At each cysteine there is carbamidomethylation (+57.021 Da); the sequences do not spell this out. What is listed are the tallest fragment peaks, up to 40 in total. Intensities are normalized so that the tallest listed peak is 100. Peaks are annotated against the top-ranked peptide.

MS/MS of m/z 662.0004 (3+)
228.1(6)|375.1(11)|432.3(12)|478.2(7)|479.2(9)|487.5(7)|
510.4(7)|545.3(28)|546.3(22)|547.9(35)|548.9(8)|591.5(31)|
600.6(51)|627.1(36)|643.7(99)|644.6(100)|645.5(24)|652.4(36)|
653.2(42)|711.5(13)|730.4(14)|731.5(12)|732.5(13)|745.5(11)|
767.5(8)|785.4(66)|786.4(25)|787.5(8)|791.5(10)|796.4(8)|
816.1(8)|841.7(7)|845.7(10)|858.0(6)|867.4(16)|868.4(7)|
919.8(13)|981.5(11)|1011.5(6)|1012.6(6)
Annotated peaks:
432.3 → y4
545.3 → y5
644.6 → y6
745.5 → y7
487.5 → y9^2
600.6 → y11^2
858.0 → y15^2
785.4 → b6
1011.5 → b8
841.7 → b14^2
919.8 → b16^2
478.2 → y9-H2O^2
591.5 → y11-H2O^2
510.4 → b4-NH3
767.5 → b6-H2O
711.5 → b12-H2O^2
645.5 → y6 M+1
786.4 → b6 M+1
Candidates, best first:
1. [Formyl]-IQKEEEPENNTVIEGVK [80%]
Neutral mass: 1982.979 Da

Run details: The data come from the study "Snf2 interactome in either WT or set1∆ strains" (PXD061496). Species: Saccharomyces cerevisiae. The sample: material: Snf2-GFP affinity purification; extract: GFP nanobody pull-down, in-gel trypsin digest. The protein sample was treated with trypsin for digestion. Instrument: Orbitrap Fusion. Fragment masses are of low resolution, good to about 0.5 m/z.